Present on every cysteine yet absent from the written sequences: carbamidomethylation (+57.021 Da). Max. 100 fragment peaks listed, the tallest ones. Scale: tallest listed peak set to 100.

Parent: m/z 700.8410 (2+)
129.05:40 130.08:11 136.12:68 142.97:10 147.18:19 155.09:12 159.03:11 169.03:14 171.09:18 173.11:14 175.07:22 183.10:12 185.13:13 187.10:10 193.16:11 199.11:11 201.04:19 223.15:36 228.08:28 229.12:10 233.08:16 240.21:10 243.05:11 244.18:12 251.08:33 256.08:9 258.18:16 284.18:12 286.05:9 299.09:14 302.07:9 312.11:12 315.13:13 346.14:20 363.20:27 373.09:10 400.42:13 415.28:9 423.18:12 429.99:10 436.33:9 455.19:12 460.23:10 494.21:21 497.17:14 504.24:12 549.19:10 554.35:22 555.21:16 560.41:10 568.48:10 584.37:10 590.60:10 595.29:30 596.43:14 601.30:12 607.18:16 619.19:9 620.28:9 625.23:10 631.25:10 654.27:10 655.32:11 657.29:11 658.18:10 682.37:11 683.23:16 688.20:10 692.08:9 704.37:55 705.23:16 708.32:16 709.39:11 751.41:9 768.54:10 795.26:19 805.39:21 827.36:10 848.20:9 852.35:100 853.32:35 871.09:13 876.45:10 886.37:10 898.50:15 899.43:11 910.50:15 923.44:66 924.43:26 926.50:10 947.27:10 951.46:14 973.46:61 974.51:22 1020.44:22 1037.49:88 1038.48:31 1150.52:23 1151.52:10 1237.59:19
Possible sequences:
1) YSLNAGSLTMSEK (confidence 99%)
Modifications: none | Chemical formula: C59H97N15O22S | Precursor mass error: +1.5 ppm | Explained intensity: 40% | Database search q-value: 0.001 | Protein's organism: Homo sapiens | Precursor neutral mass: 1399.667 Da | Order not shown by the fragments: S11-E12
Marked peaks: 852.35: y8; 1037.49: y10; 923.44: y9; 129.05: y1-H2O; 223.15: a2; 853.32: y8 isotope; 251.08: b2; 595.29: y5; 363.20: y3; 924.43: y9 isotope; 1150.52: y11; 1020.44: b10-H2O or y10-NH3; 494.21: y4; 346.14: b3-H2O or y3-NH3; 147.18: y1; 795.26: y7; 1237.59: y12; 233.08: b2-H2O; 708.32: y6; 258.18: y2-H2O; 596.43: y5 isotope; 549.19: b5; 1151.52: y11 isotope; 460.23: b4-H2O; 692.08: precursor-H2O²⁺

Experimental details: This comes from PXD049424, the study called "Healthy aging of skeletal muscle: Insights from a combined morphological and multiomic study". In terms of species, the sample is from Homo sapiens. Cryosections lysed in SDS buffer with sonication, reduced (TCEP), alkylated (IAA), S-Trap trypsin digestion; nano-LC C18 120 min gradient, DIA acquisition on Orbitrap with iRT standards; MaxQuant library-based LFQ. Experimental condition: material: skeletal muscle biopsy; clinical group: healthy (no neuromuscular disorder); extract: whole tissue protein lysate, tryptic digest. Digestion was done with trypsin. Instrument: Orbitrap Fusion Lumos; fragmentation: HCD. Fragment tolerance: 0.5 m/z.